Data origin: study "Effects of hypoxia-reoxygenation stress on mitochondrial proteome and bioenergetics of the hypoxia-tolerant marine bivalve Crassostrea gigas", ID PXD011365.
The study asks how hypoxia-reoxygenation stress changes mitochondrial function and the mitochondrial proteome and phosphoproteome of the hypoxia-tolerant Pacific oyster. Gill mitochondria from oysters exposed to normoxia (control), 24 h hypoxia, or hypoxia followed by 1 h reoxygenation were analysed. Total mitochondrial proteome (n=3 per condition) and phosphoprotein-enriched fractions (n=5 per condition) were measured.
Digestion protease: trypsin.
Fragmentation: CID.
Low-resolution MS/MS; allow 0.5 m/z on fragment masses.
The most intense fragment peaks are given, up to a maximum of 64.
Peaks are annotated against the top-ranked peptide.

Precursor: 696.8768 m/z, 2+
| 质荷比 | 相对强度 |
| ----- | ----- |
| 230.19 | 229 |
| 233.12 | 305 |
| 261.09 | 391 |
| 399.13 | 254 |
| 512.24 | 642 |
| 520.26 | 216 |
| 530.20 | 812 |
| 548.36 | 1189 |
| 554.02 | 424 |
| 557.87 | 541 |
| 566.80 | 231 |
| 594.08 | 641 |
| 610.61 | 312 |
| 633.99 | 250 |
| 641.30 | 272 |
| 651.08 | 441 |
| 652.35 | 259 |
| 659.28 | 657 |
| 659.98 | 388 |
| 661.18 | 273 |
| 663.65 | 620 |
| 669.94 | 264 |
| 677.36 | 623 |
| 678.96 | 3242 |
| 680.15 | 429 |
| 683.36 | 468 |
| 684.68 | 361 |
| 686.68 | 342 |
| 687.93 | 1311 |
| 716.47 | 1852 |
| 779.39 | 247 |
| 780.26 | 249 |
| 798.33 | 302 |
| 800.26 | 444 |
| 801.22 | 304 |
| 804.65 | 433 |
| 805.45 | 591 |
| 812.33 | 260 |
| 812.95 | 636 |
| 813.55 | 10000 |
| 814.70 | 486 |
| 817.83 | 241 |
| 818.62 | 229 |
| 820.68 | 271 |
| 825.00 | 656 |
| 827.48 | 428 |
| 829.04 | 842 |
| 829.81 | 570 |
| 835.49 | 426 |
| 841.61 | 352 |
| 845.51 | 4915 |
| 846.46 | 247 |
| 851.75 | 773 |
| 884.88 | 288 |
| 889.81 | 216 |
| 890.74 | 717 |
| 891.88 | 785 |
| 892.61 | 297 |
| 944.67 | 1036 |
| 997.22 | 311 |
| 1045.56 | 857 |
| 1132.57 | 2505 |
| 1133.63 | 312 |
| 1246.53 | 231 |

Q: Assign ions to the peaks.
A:
716.47 → y6
845.51 → y7
944.67 → y8
1045.56 → y9
1132.57 → y10
566.80 → y10++
548.36 → b5
677.36 → b6
1133.63 → b10
827.48 → y7-H2O
530.20 → b5-H2O
233.12 → a2
520.26 → a5
687.93 → p-H2O++
846.46 → y7 isotope

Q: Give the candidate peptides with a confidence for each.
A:
  FLSTVEPMDILK - very high, 99%